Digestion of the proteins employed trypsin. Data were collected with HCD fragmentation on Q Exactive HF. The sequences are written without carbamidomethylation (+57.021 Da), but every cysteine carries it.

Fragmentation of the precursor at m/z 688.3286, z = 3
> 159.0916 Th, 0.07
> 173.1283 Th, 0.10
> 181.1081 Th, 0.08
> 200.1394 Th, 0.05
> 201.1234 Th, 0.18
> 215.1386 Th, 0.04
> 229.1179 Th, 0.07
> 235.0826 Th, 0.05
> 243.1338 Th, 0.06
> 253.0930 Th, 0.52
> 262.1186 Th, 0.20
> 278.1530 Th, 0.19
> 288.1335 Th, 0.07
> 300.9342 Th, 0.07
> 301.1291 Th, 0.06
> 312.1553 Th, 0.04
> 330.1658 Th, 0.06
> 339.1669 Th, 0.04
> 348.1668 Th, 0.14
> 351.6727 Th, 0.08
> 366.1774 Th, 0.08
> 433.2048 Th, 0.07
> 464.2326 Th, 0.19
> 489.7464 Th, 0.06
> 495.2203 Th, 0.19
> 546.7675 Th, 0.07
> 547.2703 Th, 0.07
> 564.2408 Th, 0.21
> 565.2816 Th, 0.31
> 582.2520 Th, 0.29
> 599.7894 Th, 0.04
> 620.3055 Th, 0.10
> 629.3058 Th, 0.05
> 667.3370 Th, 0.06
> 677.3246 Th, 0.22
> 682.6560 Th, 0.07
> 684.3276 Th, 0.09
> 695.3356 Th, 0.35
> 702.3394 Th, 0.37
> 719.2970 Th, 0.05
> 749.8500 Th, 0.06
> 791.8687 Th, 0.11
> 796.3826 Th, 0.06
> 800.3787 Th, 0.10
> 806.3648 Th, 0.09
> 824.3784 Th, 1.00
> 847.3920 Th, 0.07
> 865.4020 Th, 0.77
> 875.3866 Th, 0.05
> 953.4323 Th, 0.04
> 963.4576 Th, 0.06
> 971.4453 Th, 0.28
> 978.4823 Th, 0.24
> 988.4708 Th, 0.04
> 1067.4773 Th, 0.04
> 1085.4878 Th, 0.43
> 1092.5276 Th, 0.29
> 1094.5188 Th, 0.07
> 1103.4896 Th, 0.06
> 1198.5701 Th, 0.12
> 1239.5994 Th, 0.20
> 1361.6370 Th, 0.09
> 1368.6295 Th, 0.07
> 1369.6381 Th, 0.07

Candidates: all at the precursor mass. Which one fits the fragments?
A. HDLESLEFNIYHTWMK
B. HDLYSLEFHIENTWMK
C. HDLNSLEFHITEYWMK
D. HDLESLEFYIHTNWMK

Choice A (HDLESLEFNIYHTWMK).

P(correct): 99%
Explained peaks:
824.38: b7
865.40: y6
253.09: b2
1085.49: b9
702.34: y5
695.34: b6
565.28: y4
1092.53: y8
582.25: b5
971.45: b8
978.48: y7
677.32: b6-18
564.24: b5-18
262.12: FN internal
1239.60: y9
464.23: y3
278.15: y2
495.22: b4
201.12: SL internal
1198.57: b10
791.87: b13-17^2
800.38: b13^2
173.13: SL-28 internal
620.31: y9^2
684.33: y5-18
806.36: b7-18
1361.64: b11
366.18: b3
351.67: y5^2
433.20: y6^2
547.27: y4-18
682.66: precursor-17^3
159.09: Imm-W
1369.64: y10 M+1
546.77: y8^2
1368.63: y10
847.39: y6-18
229.12: DL internal
288.13: TW internal
489.75: y7^2
749.85: b12^2
301.13: YH internal
963.46: y15^2
243.13: LE internal
667.34: a6
796.38: a7
330.17: LES internal
235.08: b2-18
339.17: b6-18^2
215.14: LE-28 internal
953.43: b8-18
1067.48: b9-18
312.16: LES-18 internal
599.79: b10^2